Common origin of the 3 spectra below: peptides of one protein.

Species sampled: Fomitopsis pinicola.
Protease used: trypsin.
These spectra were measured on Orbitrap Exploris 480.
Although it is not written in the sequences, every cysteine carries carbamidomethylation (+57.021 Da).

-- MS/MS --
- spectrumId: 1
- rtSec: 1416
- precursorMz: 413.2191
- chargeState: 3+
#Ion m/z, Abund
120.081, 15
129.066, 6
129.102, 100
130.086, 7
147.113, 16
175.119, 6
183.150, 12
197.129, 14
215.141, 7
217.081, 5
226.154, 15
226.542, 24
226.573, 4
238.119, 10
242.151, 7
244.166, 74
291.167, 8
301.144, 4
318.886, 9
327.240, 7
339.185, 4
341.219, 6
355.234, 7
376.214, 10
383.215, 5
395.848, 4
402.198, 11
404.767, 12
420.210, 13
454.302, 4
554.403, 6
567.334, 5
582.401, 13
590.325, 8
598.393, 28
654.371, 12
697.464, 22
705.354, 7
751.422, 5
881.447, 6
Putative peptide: LDKSNFIEGSK
Est. probability: 0.99
Also possible: none
Fragment ions: 120.081 immonium F | 129.102 y1-H2O | 130.086 y1-NH3 | 147.113 y1 | 291.167 y3 | 402.198 y4-H2O | 420.210 y4 | 705.354 b6 | 881.447 y8

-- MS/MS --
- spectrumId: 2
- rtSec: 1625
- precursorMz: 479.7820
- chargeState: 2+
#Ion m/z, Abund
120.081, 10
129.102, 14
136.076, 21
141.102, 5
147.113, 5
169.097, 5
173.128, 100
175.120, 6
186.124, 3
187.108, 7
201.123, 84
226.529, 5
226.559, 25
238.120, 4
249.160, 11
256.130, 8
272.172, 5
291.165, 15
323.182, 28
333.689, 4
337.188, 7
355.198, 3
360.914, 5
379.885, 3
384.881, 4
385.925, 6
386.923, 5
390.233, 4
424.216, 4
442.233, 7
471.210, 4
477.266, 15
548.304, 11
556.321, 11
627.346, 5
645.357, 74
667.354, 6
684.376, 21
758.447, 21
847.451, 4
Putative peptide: TVIPASVSGK
Est. probability: 0.99
Also possible: none
Fragment ions: 129.102 y1-H2O | 141.102 internal-PA-CO | 147.113 y1 | 169.097 internal-PA | 173.128 a2 | 186.124 y2-H2O | 187.108 y2-NH3 | 201.123 b2 | 238.120 internal-PAS-H2O | 256.130 internal-PAS | 291.165 y3 | 323.182 y7^2 | 355.198 internal-PASV | 390.233 y4 | 477.266 y5 | 548.304 y6 | 627.346 y7-H2O | 645.357 y7 | 758.447 y8

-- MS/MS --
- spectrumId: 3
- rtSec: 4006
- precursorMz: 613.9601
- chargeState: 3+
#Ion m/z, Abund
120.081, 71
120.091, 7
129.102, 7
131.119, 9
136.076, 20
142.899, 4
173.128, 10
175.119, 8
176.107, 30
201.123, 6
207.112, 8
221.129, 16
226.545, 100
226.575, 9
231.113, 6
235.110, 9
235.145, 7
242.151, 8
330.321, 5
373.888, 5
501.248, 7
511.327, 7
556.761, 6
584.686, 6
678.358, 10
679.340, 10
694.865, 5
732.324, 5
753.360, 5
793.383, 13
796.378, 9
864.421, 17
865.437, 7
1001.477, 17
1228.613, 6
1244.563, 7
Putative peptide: FTSFIDQHADDFIQR
Est. probability: 0.99
Also possible: none
Fragment ions: 120.081 immonium F | 175.119 y1 | 207.112 internal-SF-CO | 221.129 a2 | 231.113 b2-H2O | 235.110 internal-SF | 242.151 internal-IQ | 501.248 y8^2 | 556.761 y9-NH3^2 | 678.358 y5 | 793.383 y6 | 796.378 y13^2 | 864.421 y7 | 1001.477 y8 | 1244.563 y10

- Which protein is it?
  Peptidase M20 dimerisation domain-containing protein (FOMPIDRAFT_1021435, S8EL29, Fomitopsis schrenkii).

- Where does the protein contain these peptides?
  FTSFIDQHADDFIQR (7-21), TVIPASVSGK (335-344), LDKSNFIEGSK (456-466).

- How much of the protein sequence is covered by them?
  36 of 480 residues covered (8%).